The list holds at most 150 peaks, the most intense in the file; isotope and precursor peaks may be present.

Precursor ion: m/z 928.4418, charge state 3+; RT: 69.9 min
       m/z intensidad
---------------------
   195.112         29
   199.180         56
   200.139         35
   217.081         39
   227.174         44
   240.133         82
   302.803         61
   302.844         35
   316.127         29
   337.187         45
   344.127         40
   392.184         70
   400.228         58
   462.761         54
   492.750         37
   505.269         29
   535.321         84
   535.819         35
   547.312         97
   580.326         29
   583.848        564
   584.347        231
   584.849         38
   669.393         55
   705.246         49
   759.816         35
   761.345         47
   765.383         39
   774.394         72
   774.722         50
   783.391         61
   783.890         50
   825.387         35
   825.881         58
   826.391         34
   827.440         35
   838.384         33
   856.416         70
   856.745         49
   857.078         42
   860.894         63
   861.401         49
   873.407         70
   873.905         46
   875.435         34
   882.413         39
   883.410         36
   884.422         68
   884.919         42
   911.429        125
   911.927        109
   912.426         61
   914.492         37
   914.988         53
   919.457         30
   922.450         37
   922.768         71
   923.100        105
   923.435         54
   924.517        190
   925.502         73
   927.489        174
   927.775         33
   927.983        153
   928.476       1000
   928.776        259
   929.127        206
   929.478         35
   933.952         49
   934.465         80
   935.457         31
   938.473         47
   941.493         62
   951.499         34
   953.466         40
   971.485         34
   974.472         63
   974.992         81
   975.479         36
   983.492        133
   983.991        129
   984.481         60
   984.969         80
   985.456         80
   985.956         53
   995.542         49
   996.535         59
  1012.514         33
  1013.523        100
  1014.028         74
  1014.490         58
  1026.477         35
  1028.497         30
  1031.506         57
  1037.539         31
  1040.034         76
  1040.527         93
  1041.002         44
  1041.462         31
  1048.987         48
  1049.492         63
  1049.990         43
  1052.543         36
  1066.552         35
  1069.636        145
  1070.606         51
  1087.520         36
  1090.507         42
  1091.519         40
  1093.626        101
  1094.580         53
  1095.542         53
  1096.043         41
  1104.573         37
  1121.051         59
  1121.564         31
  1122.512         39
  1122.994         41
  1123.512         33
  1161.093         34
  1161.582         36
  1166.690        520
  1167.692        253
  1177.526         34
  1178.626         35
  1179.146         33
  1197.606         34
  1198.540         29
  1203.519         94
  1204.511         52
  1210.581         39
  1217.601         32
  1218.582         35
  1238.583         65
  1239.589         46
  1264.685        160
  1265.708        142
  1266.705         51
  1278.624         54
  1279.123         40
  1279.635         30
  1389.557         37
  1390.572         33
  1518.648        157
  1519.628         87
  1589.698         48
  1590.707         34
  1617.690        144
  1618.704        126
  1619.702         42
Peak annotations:
| m/z | ion |
|---|---|
| 217.08 | b(2) |
| 705.25 | b(6) |
| 774.39 | y(12)-H2O++ |
| 783.39 | y(12)++ |
| 783.89 | y(12)++ iso1 |
| 856.42 | y(21)+++ |
| 856.75 | y(21)+++ iso1 |
| 857.08 | y(21)+++ iso2 |
| 884.42 | y(14)++ |
| 884.92 | y(14)++ iso1 |
| 922.77 | p-NH3+++ |
| 923.10 | p-NH3+++ iso1 |
| 923.44 | p-NH3+++ iso2 |
| 933.95 | y(15)++ |
| 974.47 | y(16)-H2O++ |
| 974.99 | y(16)-NH3++ |
| 983.49 | y(16)++ |
| 983.99 | y(16)++ iso1 |
| 1031.51 | y(17)-NH3++ |
| 1040.03 | y(17)++ |
| 1040.53 | y(17)++ iso1 |
| 1041.46 | b(18)++ |
| 1095.54 | y(18)-NH3++ |
| 1096.04 | y(18)-NH3++ iso1 |
| 1161.09 | y(19)++ |
| 1218.58 | y(20)++ |
Best hit: TDMDNQIVVSDYAQMDRVLREER
Conf.: strong
Not ruled out: n/a
Modified residues: none
Precursor mass error: +0.8 ppm
Explained intensity: 15%
Precursor neutral mass: 2782.304 Da

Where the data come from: The sample derives from Mus musculus. Sample conditions: strain: NRAS-mutated mouse melanoma cells; material: cultured melanoma cells; medium: HAM F-12 with 10% fetal bovine serum; extract: anti-ARAF immunoprecipitation, on-bead tryptic digest. The digesting enzyme was trypsin. Recorded with HCD fragmentation (instrument: Q Exactive HF-X).